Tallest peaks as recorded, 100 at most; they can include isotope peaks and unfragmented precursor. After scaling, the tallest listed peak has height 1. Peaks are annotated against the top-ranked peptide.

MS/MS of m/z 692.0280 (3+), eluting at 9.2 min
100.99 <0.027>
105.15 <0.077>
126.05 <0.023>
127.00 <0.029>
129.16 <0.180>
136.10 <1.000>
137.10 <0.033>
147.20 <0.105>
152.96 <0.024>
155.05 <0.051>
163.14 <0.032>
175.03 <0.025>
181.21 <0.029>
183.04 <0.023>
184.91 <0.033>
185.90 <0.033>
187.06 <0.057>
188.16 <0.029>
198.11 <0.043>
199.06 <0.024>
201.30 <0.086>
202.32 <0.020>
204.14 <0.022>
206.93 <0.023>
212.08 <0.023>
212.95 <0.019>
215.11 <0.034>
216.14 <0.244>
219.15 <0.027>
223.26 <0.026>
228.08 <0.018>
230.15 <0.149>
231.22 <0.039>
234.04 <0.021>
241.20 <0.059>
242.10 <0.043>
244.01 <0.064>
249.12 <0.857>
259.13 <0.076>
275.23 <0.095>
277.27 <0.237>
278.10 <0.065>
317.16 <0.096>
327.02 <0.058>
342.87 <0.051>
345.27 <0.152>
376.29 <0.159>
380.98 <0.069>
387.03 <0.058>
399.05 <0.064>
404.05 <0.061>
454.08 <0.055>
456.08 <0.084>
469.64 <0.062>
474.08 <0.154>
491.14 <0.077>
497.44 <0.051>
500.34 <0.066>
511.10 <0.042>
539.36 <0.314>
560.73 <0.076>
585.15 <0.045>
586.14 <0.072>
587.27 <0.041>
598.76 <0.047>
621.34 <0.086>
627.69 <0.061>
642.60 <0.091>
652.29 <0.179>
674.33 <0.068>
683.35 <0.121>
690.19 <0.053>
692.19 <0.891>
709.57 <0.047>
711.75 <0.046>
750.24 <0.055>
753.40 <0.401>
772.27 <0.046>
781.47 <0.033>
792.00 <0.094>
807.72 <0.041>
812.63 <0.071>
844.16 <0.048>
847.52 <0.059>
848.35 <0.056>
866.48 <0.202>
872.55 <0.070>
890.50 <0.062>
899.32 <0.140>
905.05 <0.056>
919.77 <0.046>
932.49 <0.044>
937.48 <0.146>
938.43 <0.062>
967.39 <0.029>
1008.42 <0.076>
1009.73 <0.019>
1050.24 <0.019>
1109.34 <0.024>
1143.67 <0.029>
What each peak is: [(147.20, "y1 +K"), (275.23, "y2 +K"), (376.29, "y3 +T"), (539.36, "y4 +Y"), (652.29, "y5 +L"), (753.40, "y6 +T"), (866.48, "y7 +L"), (792.00, "y14^2+"), (899.32, "y16^2+ +SQ"), (277.27, "b2 +YL"), (621.34, "b5 +SQE"), (750.24, "b6 +E"), (129.16, "y1-H2O"), (259.13, "b2-H2O"), (249.12, "a2"), (937.48, "y8 or a8"), (136.10, "imm. Y")]
Candidates:
  YLSQEEQSTAALTLYTKK (99%)
Mods: none
Formula: C92H148N22O32
Calculated monoisotopic mass: 2073.0630 Da
Mass error: -0.4 ppm
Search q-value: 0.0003

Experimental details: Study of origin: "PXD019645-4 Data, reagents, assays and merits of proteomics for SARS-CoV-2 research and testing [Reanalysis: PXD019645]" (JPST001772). Enzyme used for proteolysis: trypsin. MS used: Orbitrap Fusion Lumos. Low-resolution MS/MS; allow 0.5 m/z on fragment masses.